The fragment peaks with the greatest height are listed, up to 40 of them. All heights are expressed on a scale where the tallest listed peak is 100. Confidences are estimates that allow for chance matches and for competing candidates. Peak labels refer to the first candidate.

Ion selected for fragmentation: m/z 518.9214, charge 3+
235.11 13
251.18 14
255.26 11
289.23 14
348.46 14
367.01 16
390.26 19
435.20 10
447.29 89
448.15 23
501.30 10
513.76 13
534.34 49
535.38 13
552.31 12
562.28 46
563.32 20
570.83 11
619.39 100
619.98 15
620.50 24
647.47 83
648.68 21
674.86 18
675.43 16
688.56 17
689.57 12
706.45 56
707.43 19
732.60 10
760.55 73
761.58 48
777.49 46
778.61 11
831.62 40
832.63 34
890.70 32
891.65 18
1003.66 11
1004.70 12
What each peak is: 289.23 is y(2), 390.26 is y(3), 447.29 is y(4), 562.28 is y(5), 619.39 is y(6), 706.45 is y(7), 777.49 is y(8), 890.70 is y(9), 1003.66 is y(10), 570.83 is y(11)^2, 552.31 is b(5), 534.34 is b(5)-H2O, 647.47 is b(6)-H2O, 448.15 is y(4) 13C, 535.38 is b(5)-H2O 13C, 563.32 is y(5) 13C, 707.43 is y(7) 13C, 778.61 is y(8) 13C, 891.65 is y(9) 13C
Best hit: ETSPHILASGDGTNR
Posterior probability: 99%
Modifications: none | Formula: C63H103N21O25 | Calculated mass: 1553.7434 Da | Precursor error: -0.7 ppm | Cleavages seen: 10 of 14 | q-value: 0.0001 | Order not fixed by the main ion series: E1-P4, N14-R15

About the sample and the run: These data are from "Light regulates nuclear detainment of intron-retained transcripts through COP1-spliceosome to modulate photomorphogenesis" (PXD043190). Taxonomy: Arabidopsis thaliana. Sample conditions: genotype: DCS4 overexpression (Flag tag); treatment: immunoprecipitation bait DCS4 (Flag tag). The proteins were cleaved with trypsin. Fragmentation: HCD; instrument: Orbitrap Fusion. Fragments were measured at unit resolution, so match them within 0.5 m/z.